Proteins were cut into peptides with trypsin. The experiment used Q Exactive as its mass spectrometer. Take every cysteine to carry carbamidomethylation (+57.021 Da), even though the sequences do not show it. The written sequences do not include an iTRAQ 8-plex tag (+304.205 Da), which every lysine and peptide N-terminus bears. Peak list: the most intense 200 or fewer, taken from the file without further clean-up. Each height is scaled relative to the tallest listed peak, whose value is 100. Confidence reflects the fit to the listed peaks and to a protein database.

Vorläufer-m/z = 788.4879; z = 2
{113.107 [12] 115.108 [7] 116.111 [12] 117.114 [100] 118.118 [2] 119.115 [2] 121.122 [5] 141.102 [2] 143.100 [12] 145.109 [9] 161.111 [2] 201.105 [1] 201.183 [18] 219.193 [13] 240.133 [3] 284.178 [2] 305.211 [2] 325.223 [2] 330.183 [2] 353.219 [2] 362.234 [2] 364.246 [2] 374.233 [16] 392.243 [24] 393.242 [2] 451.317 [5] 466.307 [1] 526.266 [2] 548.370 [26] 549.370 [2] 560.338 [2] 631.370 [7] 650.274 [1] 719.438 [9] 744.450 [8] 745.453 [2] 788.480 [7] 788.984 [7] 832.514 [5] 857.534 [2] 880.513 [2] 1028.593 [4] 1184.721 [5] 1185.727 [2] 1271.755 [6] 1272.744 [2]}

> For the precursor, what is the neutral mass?
Neutral mass: 1574.961 Da; formula: (m/z − 1.00728) × 2.

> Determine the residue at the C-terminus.
Lysine, K.

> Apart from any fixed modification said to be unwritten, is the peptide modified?
None.

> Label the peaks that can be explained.
451.317 y1
548.370 y2
719.438 y4
832.514 y5
1184.721 y9
392.243 b1
560.338 b3
631.370 b4
744.450 b5
857.534 b6
1028.593 b8
364.246 a1
788.480 parent^2+
240.133 PAA internal
353.219 PAAI internal
305.211 tag ion
113.107 tag reporter
115.108 tag reporter
116.111 tag reporter
117.114 tag reporter
118.118 tag reporter
119.115 tag reporter
121.122 tag reporter
393.242 b1 iso1
549.370 y2 iso1
745.453 b5 iso1
788.984 parent^2+ iso1
1185.727 y9 iso1

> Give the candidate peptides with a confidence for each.
1. SPAAIIGNPK: 0.99

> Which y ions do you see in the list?
y1, y2, y4, y5 and y9.

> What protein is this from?
Beta globin (Q8JH87), residues 50 to 59.